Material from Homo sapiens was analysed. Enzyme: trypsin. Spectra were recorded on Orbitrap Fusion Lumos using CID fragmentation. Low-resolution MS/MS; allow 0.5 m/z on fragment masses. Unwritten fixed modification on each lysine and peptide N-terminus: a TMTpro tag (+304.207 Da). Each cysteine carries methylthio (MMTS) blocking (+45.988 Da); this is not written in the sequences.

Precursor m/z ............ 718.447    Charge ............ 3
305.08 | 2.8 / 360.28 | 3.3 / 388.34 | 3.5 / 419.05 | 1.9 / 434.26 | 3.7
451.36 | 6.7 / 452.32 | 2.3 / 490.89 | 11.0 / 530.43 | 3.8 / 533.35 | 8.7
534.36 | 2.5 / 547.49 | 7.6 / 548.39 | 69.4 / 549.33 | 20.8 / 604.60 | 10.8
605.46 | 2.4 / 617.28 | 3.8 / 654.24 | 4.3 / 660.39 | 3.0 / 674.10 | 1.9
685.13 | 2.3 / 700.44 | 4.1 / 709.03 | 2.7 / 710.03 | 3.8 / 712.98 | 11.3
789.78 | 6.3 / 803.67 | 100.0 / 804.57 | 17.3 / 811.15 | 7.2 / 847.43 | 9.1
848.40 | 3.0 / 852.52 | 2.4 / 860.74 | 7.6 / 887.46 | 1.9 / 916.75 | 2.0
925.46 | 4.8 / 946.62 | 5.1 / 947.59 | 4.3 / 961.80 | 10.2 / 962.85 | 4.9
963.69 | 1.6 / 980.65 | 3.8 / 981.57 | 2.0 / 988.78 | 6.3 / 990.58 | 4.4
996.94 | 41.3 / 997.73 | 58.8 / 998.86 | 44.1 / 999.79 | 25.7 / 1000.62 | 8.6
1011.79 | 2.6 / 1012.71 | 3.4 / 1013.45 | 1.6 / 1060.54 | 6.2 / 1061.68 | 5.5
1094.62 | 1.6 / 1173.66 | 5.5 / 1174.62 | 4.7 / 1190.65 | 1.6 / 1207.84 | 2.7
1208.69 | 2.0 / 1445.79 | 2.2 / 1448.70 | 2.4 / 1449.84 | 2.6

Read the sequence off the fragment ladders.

The precursor ion (m/z 718.447, charge 3+) has a neutral mass of 2152.319 Da.

y series, C-terminal residue first, counted from water plus a proton (19.018):
y1 451.36: +432.34 = K(+304.21)
y2 548.39: +97.03 = P
y3 980.65: +432.26 = K(+304.21)
y5 1207.84: +227.19 = a mass that would fit A + R, or L/I + N, or Q + V
How far from the last y ion to MH+? 945.49 = an unread stretch

b series, N-terminal end first, starting from the mass of a proton (1.007):
b1 434.26: +433.25 = E with the terminal +304.21
b2 533.35: +99.09 = V
b4 847.43: +314.08 = a mass that would fit Q + W
b5 946.62: +99.19 = V
b6 1060.54: +113.92 = N
b7 1173.66: +113.12 = L/I
Last b -> MH+ - H2O (whole peptide): 961.66 = an unread stretch

These singly charged ions give only part of the sequence: EV[314.08]VNLKPK. Any L could be I.

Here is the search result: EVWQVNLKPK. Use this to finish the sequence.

314.08: WQ, 314.138 by calculation
Its calculated mass is 2152.319 Da, and the precursor gives 2152.319.

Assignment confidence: 99%
Annotated peaks:
b1: 434.26
y1: 451.36
y1 isotope: 452.32
y3++: 490.89
y2-H2O: 530.43
b2: 533.35
b2 isotope: 534.36
y4++: 547.49
y2: 548.39
y2 isotope: 549.33
y5++: 604.60
b8++: 803.67
y8++: 811.15
b4: 847.43
b4 isotope: 848.40
y9++: 860.74
b5: 946.62
y3: 980.65
y3 isotope: 981.57
b6: 1060.54
b7: 1173.66
b7 isotope: 1174.62
y5: 1207.84
y5 isotope: 1208.69